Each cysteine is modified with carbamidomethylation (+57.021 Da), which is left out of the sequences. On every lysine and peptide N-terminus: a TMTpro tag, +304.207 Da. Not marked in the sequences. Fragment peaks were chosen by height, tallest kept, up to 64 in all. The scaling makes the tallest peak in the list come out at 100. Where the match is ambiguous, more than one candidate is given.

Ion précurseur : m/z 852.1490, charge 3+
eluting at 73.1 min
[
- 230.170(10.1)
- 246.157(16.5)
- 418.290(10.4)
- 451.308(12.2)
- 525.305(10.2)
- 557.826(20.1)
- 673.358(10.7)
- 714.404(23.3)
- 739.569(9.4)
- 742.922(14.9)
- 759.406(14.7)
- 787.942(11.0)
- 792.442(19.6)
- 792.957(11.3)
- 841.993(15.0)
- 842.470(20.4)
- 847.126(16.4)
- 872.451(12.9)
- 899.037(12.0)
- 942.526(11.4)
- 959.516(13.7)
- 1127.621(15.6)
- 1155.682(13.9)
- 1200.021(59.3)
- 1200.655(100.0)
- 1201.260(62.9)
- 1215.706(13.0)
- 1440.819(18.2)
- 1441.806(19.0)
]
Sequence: LLSRPQDALEGVVLSPSLEAR
Confidence: very likely
Mods: only the fixed ones
Elemental formula: C106[13C]7H193N29[15N]2O35
Theoretical neutral mass: 2553.4451 Da
Precursor mass error: -7.8 ppm
Share of listed intensity explained: 28%
Bond coverage: 8 of 20
Species: Homo sapiens
Matched peaks: 246.16 -> y2+, 759.41 -> y7+, 1127.62 -> y11+, 1440.82 -> y14+, 418.29 -> b1+, 557.83 -> b7++, 714.40 -> b10++, 742.92 -> b11++, 792.44 -> b12++, 841.99 -> b13++

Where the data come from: Species in the dataset: Homo sapiens and Bos taurus. The sample: strain: Expi293; material: cell line tryptic peptides; treatment: Tris quench. Cleavage enzyme: trypsin. Fragmentation was carried out by HCD, with Orbitrap Ascend as the instrument.